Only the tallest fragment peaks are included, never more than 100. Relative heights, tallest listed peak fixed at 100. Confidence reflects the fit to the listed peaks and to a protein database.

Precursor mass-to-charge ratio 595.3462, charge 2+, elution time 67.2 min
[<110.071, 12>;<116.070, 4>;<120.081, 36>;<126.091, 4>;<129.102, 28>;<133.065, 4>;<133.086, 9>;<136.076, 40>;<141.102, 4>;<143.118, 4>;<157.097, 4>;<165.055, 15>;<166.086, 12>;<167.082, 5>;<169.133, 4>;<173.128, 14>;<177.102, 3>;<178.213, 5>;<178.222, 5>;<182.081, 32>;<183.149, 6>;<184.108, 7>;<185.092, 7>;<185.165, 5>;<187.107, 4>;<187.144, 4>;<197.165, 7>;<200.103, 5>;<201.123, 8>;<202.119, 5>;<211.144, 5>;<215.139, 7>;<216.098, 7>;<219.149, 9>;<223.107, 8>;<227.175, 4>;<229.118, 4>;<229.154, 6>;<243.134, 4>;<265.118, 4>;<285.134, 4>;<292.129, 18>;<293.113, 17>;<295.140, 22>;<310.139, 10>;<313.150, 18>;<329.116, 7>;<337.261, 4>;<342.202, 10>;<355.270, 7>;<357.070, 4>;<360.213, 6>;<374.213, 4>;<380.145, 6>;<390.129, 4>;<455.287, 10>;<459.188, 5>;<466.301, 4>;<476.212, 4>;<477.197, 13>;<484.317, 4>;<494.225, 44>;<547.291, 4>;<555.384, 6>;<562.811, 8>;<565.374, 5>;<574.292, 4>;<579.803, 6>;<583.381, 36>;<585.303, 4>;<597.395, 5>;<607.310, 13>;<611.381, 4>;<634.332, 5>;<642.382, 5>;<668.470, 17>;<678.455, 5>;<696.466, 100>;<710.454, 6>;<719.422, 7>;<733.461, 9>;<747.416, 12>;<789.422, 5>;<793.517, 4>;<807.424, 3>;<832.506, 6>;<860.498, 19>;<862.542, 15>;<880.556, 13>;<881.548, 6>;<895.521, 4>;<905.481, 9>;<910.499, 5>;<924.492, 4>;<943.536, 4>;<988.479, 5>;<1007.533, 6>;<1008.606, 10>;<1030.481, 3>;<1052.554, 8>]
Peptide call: KLLEVIPSQY [firm]
Modifications: none
Elemental formula: C56H92N12O16
Precursor mass error: +2.0 ppm
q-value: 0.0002
Organism: Homo sapiens
Measured neutral mass: 1188.678 Da
Assignments:
| m/z | ion |
|---|---|
| 136.08 | Imm-Y |
| 182.08 | y1 |
| 292.13 | y2-H2O |
| 293.11 | y2-NH3 |
| 295.14 | int(PSQ-H2O) |
| 310.14 | y2 |
| 313.15 | int(PSQ) |
| 337.26 | b3-H2O |
| 342.20 | int(LEV) |
| 355.27 | b3 |
| 380.15 | y3-NH3 |
| 455.29 | int(LLEV) |
| 466.30 | b4-H2O |
| 476.21 | y4-H2O |
| 477.20 | y4-NH3 |
| 484.32 | b4 |
| 494.23 | y4 |
| 555.38 | a5 |
| 565.37 | b5-H2O |
| 583.38 | b5 |
| 607.31 | y5 |
| 668.47 | a6 |
| 678.46 | b6-H2O |
| 696.47 | b6 |
| 793.52 | b7 |
| 862.54 | b8-H2O |
| 880.56 | b8 |
| 1008.61 | b9 |

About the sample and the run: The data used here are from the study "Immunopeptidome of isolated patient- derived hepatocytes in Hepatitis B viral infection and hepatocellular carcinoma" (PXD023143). Sample organism: Homo sapiens. The sample: extract: HLA-I bound peptides (immunoprecipitation). The analysis was done without digesting the sample with a protease. The spectra come from Orbitrap Fusion Lumos, and fragmentation was by HCD.